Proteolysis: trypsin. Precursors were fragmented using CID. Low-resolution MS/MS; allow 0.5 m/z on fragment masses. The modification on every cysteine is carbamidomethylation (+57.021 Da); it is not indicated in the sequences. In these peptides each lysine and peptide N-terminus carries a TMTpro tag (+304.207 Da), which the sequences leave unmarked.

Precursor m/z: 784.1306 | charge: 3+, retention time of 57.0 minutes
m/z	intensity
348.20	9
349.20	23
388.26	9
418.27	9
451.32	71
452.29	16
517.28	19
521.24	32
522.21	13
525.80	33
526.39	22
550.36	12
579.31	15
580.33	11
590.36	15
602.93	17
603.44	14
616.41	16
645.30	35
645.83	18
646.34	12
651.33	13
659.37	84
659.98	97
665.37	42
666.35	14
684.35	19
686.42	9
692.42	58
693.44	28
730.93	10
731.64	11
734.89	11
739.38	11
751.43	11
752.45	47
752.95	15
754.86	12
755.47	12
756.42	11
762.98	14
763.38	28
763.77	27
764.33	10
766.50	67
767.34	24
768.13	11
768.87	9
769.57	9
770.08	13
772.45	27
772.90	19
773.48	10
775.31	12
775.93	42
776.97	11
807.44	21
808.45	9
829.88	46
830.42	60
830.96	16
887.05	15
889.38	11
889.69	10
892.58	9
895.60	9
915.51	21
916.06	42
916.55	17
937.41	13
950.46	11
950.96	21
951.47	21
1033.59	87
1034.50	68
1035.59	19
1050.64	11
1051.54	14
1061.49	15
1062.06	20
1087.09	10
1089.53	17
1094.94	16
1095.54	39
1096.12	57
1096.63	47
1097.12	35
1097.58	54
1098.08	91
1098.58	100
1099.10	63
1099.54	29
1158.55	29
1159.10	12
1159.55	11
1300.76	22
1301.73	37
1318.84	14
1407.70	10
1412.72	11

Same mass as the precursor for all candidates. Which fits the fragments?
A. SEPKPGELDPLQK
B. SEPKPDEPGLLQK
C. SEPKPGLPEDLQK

C: SEPKPGLPEDLQK. Count the b and y ions that match: 13 for A, 12 for B and 17 for C.

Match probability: 99%
Marked peaks:
m/z 451.32: y1
m/z 579.31: y2
m/z 692.42: y3
m/z 807.44: y4
m/z 1033.59: y6
m/z 517.28: y6(2+)
m/z 1300.76: y9
m/z 915.51: y11(2+)
m/z 521.24: b2
m/z 1050.64: b4
m/z 525.80: b4(2+)
m/z 659.37: b7(2+)
m/z 772.45: b9(2+)
m/z 830.42: b10(2+)
m/z 950.46: b12(2+)
m/z 590.36: a3
m/z 452.29: y1 M+1
m/z 522.21: b2 M+1
m/z 693.44: y3 M+1
m/z 808.45: y4 M+1
m/z 1034.50: y6 M+1